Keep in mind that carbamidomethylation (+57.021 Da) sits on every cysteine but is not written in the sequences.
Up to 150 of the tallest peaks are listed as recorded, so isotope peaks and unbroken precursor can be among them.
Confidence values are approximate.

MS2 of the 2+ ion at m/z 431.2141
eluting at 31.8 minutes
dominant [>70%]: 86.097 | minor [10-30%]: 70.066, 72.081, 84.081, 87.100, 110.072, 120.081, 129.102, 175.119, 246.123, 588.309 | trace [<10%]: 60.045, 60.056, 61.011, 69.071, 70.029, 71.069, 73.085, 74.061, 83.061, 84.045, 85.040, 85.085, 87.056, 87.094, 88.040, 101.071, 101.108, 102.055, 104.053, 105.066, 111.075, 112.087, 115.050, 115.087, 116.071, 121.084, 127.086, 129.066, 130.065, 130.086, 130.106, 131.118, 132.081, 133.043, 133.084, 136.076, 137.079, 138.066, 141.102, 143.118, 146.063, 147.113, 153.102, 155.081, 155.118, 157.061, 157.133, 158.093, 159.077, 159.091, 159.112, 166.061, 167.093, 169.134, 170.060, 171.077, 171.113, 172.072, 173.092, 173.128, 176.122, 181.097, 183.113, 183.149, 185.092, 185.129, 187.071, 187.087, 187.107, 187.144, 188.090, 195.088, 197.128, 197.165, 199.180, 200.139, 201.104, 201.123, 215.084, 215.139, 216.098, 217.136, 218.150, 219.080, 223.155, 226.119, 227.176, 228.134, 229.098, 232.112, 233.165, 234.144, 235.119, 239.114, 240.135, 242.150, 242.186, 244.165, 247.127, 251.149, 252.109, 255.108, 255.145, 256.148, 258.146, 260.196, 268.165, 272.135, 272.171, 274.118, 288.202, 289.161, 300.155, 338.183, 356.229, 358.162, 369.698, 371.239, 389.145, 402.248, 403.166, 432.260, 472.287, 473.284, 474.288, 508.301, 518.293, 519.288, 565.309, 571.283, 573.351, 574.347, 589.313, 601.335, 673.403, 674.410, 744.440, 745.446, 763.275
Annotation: {"175.119": "y1", "289.161": "y2", "402.248": "y3", "473.284": "y4", "588.309": "y5", "274.118": "b2", "389.145": "b3", "158.093": "y1-NH3", "272.135": "y2-NH3", "571.283": "y5-NH3", "60.045": "a1", "246.123": "a2", "300.155": "internal DAI", "86.097": "imm. L/I", "87.056": "imm. N", "88.040": "imm. D", "112.087": "imm. R-NH3", "159.091": "imm. W", "87.100": "imm. L/I isotope", "176.122": "y1 isotope", "247.127": "a2 isotope", "474.288": "y4 isotope", "589.313": "y5 isotope"}
Leading candidate: SWDAINR, near certain, 99%
Molecular formula: C37H56N12O12; Monoisotopic mass: 860.4141 Da; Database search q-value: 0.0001; Measured neutral mass: 860.414 Da; Residues the ladder does not order: S1-W2

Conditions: organism=Ovis aries. Sample conditions: strain: hair sheep. Protease used: trypsin. Measured on Q Exactive Plus.